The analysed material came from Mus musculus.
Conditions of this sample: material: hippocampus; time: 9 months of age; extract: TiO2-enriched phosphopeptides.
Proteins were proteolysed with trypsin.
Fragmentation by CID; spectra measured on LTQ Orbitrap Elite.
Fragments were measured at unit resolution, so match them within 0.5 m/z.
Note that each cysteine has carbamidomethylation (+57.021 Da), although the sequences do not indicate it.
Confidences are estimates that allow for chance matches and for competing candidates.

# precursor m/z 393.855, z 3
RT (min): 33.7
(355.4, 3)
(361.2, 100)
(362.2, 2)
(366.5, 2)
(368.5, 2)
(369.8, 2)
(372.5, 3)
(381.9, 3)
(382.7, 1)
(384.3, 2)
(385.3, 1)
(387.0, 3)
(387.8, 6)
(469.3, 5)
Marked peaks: no assignments
Interpretation: EEEFQEAIGK
Conf.: 60%
Next best: none found
Observed mass: 1178.543 Da